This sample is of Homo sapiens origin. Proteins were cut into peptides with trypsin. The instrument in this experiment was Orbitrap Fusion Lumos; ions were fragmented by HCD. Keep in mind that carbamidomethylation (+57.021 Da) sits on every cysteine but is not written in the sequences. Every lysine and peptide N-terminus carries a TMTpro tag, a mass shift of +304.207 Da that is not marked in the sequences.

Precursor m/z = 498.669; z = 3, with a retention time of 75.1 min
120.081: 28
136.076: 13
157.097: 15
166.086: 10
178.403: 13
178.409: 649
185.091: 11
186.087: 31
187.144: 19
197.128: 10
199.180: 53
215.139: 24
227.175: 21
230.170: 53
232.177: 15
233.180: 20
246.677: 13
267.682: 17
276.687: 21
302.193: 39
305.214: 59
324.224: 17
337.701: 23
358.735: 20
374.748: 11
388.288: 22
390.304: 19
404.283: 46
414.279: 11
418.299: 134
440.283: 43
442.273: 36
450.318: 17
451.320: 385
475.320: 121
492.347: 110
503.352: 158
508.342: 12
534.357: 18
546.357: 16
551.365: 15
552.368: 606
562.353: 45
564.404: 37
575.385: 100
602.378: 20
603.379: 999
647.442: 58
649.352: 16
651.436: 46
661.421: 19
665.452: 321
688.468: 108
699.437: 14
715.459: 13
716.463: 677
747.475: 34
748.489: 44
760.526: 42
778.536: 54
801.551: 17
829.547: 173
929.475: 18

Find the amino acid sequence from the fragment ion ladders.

At charge 3+, a precursor m/z of 498.669 gives a neutral mass of 1492.985 Da.

y ladder (C-terminus first), start = water + proton (19.018):
y1 451.320: +432.302 = K(+304.21)
y2 552.368: +101.048 = T
y3 665.452: +113.084 = L/I
y4 778.536: +113.084 = L/I
Final y -> MH+: 715.46 = a gap that this step does not resolve

Series: b; read from: N-terminus; start: a proton (1.007):
b1 418.299: +417.292 = L/I with the terminal +304.21
b2 475.320: +57.021 = G
b3 603.379: +128.059 = Q
b4 716.463: +113.084 = L/I
b5 829.547: +113.084 = L/I
The last b ion falls 646.43 short of MH+ minus water, which corresponds to a gap that this step does not resolve

Answer: the peptide is IGQILLTK, with calculated mass 1492.984 Da. Caveat: nothing in these steps tells L from I.

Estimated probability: 0.99
Peak assignments:
186.087  int GQ
187.144  int LT-CO
197.128  int LT-H2O
199.180  int IL-CO
215.139  int LT
227.175  int IL
267.682  y2-H2O^2
276.687  y2^2
305.214  cleaved tag
324.224  y3-H2O^2
390.304  a1
418.299  b1
451.320  y1
475.320  b2
534.357  y2-H2O
552.368  y2
575.385  a3
603.379  b3
647.442  y3-H2O
665.452  y3
688.468  a4
699.437  b4-NH3
716.463  b4
760.526  y4-H2O
778.536  y4
801.551  a5
829.547  b5